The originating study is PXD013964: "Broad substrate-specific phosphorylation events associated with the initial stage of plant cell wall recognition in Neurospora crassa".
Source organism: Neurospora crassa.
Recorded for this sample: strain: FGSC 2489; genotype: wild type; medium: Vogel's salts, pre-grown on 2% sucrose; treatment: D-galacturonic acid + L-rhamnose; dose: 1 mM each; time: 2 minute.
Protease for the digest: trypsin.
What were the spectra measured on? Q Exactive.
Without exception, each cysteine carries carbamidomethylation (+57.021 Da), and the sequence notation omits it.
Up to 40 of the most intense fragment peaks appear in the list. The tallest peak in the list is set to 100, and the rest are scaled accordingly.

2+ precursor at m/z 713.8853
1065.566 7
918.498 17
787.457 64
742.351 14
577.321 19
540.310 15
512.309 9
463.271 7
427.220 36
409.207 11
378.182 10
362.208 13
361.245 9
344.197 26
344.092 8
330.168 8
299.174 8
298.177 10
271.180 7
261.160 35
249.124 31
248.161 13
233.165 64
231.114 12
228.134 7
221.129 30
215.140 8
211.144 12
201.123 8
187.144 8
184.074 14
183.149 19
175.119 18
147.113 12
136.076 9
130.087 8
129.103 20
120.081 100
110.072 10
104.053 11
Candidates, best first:
  LFTFMPISEITK [firm]
Modified residues: none | Calculated mass: 1425.7578 Da | Intensity explained: 80% | Bonds covered: 8 of 11 | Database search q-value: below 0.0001 | Protein match: Tyrosine--tRNA ligase, mitochondrial (cyt-18, P12063) | Location: 363-374 | Taxon: Neurospora crassa | Observed mass: 1425.756 Da | Order not shown by the fragments: L1-F2, P6-I7, S8-E9
Ion assignments:
mz,ion
104.05,imm. M
120.08,imm. F
129.10,y1-18
130.09,y1-17
147.11,y1
183.15,int(PI-28)
187.14,int(IT-28)
201.12,int(IS)
211.14,int(PI)
215.14,int(IT)
221.13,int(FT-28)
231.11,int(FT-18)
233.17,a2
248.16,y2
249.12,int(FT)
261.16,b2
298.18,int(PIS)
330.17,int(ISE)
344.20,b3-18
361.25,y3
362.21,b3
427.22,int(PISE)
577.32,y5
787.46,y7
918.50,y8
1065.57,y9